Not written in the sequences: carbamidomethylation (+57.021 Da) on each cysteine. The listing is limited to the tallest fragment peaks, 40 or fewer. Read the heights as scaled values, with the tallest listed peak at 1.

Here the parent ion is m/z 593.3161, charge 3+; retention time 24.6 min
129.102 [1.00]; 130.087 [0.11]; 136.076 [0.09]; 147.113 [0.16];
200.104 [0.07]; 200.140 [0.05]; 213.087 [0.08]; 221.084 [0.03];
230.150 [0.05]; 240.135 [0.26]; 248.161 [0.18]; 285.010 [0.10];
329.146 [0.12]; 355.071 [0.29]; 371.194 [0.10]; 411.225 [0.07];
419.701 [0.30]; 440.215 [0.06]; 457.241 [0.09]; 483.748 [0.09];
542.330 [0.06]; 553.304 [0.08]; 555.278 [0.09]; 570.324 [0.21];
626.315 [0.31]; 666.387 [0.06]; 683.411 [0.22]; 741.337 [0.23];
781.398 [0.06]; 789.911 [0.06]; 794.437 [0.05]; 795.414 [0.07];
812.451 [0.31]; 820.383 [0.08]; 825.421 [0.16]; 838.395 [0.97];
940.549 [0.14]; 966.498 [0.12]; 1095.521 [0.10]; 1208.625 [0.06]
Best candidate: KAQEILEKPDAGSYTK
Posterior probability: 0.99
Also possible: none
Modified residues: none | Share of listed intensity explained: 87% | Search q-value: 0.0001 | Source protein: Fructose-1,6-bisphosphatase class 1 (fbp, O25936) | Residues: 27-42 | Organism: Helicobacter pylori | Order taken from the database: Q3-E4, G12-S13
Peak assignments:
129.102  y1-H2O
130.087  y1-NH3
136.076  Y immonium
147.113  y1
200.104  int AQ
200.140  b2
213.087  int PD
230.150  y2-H2O
248.161  y2
329.146  int AQE
371.194  int QEI
411.225  y3
419.701  y8(2+)
440.215  b4-NH3
457.241  b4
483.748  y9(2+)
542.330  a5
553.304  b5-NH3
555.278  y5
570.324  b5
626.315  y6
666.387  b6-NH3
683.411  b6
741.337  y7
781.398  y14-NH3(2+)
789.911  y14(2+)
794.437  b7-H2O
812.451  b7
820.383  y8-H2O
825.421  y15(2+)
838.395  y8
940.549  b8
966.498  y9
1208.625  y11

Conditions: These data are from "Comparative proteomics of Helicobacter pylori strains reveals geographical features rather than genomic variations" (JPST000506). Protein cleavage by trypsin.